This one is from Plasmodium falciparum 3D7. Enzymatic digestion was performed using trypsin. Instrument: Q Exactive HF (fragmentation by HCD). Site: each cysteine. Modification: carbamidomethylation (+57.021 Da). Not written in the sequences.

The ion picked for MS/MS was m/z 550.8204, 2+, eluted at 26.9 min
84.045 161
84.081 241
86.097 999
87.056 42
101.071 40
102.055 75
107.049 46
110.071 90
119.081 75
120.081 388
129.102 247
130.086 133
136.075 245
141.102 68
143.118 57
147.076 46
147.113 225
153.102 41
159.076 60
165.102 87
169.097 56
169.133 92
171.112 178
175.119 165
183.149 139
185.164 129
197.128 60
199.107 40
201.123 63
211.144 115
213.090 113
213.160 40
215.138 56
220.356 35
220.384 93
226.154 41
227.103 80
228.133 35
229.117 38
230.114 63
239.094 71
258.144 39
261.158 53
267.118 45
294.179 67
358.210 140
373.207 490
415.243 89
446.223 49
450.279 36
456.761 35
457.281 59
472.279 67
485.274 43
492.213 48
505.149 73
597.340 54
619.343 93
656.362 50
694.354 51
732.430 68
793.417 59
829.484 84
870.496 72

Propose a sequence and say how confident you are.
IGTPLFVPEK, probability 99%

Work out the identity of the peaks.
86.097: Imm-L/I, 373.207: y3, 120.081: Imm-F, 129.102: y1-H2O, 84.081: Imm-K-NH3, 147.113: y1, 171.112: b2, 84.045: Imm-E-H2O, 358.210: PLF internal, 183.149: PL-CO internal, 130.086: y1-NH3, 211.144: PL internal, 619.343: y5, 169.133: VP-CO internal, 415.243: y7(2+), 829.484: y7, 227.103: PE internal, 102.055: Imm-E, 732.430: y6, 472.279: y4, 197.128: VP internal, 159.076: GT internal, 457.281: PLFV internal, 143.118: a2, 261.158: LF internal, 485.274: y9-H2O(2+), 153.102: b2-H2O, 199.107: TP internal, 258.144: y2-H2O, 456.761: y8-H2O(2+)

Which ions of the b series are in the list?
b2.

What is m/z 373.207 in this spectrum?
At m/z 373.207: y3, corresponding to the last 3 residues (PEK), charge 1+.